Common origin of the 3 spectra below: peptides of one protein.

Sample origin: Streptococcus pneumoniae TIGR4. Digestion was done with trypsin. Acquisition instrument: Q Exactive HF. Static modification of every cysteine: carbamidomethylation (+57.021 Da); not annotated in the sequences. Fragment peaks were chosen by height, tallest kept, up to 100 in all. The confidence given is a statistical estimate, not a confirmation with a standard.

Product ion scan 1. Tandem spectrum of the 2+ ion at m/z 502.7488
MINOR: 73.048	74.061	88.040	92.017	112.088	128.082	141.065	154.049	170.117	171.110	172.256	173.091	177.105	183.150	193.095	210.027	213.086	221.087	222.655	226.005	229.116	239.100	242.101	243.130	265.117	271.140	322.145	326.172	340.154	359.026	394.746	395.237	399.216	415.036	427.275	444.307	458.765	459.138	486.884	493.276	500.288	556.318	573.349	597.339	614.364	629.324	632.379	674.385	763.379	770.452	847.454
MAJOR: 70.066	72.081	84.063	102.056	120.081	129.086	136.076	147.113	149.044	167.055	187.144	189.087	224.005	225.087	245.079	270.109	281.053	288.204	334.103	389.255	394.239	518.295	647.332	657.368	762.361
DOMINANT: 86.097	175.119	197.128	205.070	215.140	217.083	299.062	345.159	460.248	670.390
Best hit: EIDEETIR
Probability: 99%
Annotation:
| m/z | ion |
|---|---|
| 74.061 | immonium T |
| 86.097 | immonium L/I |
| 88.040 | immonium D |
| 102.056 | a1 |
| 112.088 | immonium R-17 |
| 175.119 | y1 |
| 215.140 | a2 |
| 243.130 | b2 |
| 288.204 | y2 |
| 340.154 | b3-18 |
| 389.255 | y3 |
| 500.288 | y4-18 |
| 518.295 | y4 |
| 629.324 | y5-18 |
| 647.332 | y5 |
| 762.361 | y6 |

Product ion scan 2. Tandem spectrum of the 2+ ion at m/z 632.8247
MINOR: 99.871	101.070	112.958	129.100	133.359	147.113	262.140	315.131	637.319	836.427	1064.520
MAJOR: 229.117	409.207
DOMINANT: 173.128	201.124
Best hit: TVVEAQDIFDK
Probability: 99%
Annotation:
| m/z | ion |
|---|---|
| 101.070 | immonium Q |
| 129.100 | y1-18 |
| 147.113 | y1 |
| 173.128 | a2 |
| 201.124 | b2 |
| 229.117 | VE internal |
| 262.140 | y2 |
| 315.131 | AQD internal |
| 409.207 | y3 |
| 637.319 | y5 |
| 836.427 | y7 |
| 1064.520 | y9 |

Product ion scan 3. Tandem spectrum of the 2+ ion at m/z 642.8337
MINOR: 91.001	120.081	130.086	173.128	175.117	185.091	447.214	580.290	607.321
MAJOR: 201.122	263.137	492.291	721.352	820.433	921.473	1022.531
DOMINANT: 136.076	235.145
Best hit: YVTTVNDGIFR
Probability: 99%
Annotation:
| m/z | ion |
|---|---|
| 120.081 | immonium F |
| 136.076 | immonium Y |
| 173.128 | VT-28 internal |
| 175.117 | y1 |
| 201.122 | VT internal |
| 235.145 | a2 |
| 263.137 | b2 |
| 447.214 | b4-18 |
| 492.291 | y4 |
| 607.321 | y5 |
| 721.352 | y6 |
| 820.433 | y7 |
| 921.473 | y8 |
| 1022.531 | y9 |

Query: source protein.
Formate acetyltransferase (pfl, A0A0H2UNL5).

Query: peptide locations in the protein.
TVVEAQDIFDK (5-15), YVTTVNDGIFR (143-153), EIDEETIR (208-215).

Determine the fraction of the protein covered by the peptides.
Residues covered: 30; residues in the protein: 774; coverage: 4%.